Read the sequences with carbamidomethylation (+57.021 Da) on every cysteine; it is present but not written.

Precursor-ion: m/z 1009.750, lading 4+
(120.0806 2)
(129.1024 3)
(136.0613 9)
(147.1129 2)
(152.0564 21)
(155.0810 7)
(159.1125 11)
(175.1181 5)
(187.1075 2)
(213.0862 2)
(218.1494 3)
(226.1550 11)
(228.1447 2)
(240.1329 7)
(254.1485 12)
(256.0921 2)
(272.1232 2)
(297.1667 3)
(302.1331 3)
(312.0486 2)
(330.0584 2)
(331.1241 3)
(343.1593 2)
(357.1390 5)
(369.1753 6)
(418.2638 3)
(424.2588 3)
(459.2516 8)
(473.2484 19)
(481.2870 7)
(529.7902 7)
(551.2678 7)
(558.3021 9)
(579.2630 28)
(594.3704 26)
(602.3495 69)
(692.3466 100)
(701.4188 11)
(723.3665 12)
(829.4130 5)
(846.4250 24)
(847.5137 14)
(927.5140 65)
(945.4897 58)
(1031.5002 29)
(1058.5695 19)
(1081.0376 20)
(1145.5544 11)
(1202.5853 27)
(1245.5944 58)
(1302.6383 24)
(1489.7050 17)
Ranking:
* RAS[Phospho]AILPGVLGSETLSNEVFQESEEEKQPEVPSSLAK, very high
PTMs: phosphorylation on S3; Formula: C171H280N45O65P; Monoisotopic mass: 4034.9726 Da; Intensity explained: 79%; Bond coverage: 19 of 36; Source protein: Protein Niban 1 (NIBAN1, Q9BZQ8); Location: 600-636; Observed mass: 4034.971 Da; Residues the ladder does not order: R1-A2, S3-I5, P7-G8, S12-T14, L15-S16, F20-E22, S23-Q28, P29-E30, P32-S33, S34-L35
Interpreted peaks: {"y1": 147.1129, "y2": 218.1494, "y4": 418.2638, "y6": 602.3495, "y7": 701.4188, "y9": 927.5140, "y15^2+": 829.4130, "y18^2+": 1031.5002, "y19^2+": 1081.0376, "y20^2+": 1145.5544, "y21^2+": 1202.5853, "y23^2+": 1302.6383, "y27^2+": 1489.7050, "b2": 228.1447, "b5": 579.2630, "b6": 692.3466, "b8": 846.4250, "b9": 945.4897, "b9^2+": 473.2484, "b10": 1058.5695, "b10^2+": 529.7902, "b11^2+": 558.3021, "y1-H2O": 129.1024, "b3-H3PO4": 297.1667, "b5-H3PO4": 481.2870, "b6-H3PO4": 594.3704, "b9-H3PO4": 847.5137, "b9-H3PO4^2+": 424.2588, "a5": 551.2678, "internal PG": 155.0810, "internal PGV": 254.1485, "internal PSS": 272.1232, "internal SNE": 331.1241, "internal NEV": 343.1593, "immonium F": 120.0806}

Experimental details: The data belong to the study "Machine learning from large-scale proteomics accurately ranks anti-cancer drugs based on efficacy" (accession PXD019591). The material is from Homo sapiens. Sample details: material: cancer cell line. The sample was digested using trypsin. MS used: Q Exactive Plus.